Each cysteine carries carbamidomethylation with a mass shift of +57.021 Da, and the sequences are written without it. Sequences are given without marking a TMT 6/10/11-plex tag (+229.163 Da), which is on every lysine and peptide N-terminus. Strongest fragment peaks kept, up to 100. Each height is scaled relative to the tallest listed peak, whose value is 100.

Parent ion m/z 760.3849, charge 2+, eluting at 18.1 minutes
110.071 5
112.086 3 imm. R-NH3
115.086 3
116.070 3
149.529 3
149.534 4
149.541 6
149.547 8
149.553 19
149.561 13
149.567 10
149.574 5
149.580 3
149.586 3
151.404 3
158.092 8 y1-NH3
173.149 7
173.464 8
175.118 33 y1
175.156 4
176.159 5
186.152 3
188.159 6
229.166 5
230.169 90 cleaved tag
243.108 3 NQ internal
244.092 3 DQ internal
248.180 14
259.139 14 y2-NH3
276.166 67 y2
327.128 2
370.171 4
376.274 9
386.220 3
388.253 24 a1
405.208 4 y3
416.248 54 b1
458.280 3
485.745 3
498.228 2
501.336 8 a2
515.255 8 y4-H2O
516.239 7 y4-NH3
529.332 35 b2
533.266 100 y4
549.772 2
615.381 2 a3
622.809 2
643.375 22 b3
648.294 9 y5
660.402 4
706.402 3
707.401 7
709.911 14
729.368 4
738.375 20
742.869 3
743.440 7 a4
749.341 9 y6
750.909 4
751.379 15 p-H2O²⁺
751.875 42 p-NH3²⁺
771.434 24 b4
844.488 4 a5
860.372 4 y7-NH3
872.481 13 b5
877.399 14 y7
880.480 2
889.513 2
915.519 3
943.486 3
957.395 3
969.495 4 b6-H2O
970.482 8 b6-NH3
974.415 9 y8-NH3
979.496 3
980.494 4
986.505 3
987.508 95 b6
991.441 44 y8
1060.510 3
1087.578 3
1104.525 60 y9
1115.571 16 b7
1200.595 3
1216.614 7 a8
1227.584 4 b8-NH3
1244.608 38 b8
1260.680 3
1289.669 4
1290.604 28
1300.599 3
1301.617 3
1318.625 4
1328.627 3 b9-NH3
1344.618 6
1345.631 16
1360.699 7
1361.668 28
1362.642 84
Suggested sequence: WLNQTDQETR
Assignment confidence: firm
Monoisotopic mass: 1518.7630 Da
Error: -5.1 ppm
Explained intensity: 67%
Species: Chaetomium thermophilum
Measured neutral mass: 1518.755 Da
Order not shown by the fragments: none

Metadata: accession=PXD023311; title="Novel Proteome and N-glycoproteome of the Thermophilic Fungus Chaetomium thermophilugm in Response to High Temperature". The biological material was derived from Thermochaetoides thermophila. Conditions of this sample: strain: CGMCC 3.17990; material: mycelium; medium: CCM medium; time: 3 days growth; temperature: 30, 50 and 55 °C mixed in one TMT set; fraction: 13. Digest: trypsin. MS instrument: Q Exactive Plus | fragmentation: HCD.